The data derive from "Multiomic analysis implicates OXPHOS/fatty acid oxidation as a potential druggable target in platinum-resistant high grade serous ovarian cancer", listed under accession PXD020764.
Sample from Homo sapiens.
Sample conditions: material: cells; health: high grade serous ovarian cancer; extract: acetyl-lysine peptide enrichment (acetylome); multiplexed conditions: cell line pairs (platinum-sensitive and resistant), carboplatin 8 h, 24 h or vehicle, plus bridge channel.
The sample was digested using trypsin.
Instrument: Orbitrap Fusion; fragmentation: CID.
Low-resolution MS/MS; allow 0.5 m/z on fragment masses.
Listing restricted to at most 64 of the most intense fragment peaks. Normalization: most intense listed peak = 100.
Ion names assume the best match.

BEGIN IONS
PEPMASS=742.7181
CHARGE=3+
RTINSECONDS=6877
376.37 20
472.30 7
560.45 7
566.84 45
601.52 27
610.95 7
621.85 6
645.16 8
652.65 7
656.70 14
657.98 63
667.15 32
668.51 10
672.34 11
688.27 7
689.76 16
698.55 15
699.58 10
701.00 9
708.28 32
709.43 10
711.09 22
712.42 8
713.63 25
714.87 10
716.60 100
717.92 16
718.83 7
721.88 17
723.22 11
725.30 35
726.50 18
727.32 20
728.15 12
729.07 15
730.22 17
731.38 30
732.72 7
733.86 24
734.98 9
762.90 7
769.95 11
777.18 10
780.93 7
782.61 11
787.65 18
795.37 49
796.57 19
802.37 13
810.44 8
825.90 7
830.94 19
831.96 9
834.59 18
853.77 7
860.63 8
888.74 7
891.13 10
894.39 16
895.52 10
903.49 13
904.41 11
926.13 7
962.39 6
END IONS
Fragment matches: 566.84 -> b7 2+; 657.98 -> b9-H2O 2+; 667.15 -> y5 or b9 2+; 716.60 -> b10 2+; 795.37 -> y7; 830.94 -> b13 2+; 894.39 -> y8; 895.52 -> y8 13C; 962.39 -> b6
Assignment: [TMT6plex]-LSC[Carbamidomethyl]GEWK[Acetyl]SLVGATYVER - strong
Calculated monoisotopic mass: 2225.1353 Da
Error: -1.3 ppm
Matched intensity: 32%
Bond coverage: 5 of 16
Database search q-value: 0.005
Protein: Threonine synthase-like 1 (THNSL1, Q8IYQ7)
Location: 275-291
Organism: Homo sapiens
Stretches of unproven order: L1-W6, S8-L9, G11-T13, Y14-R17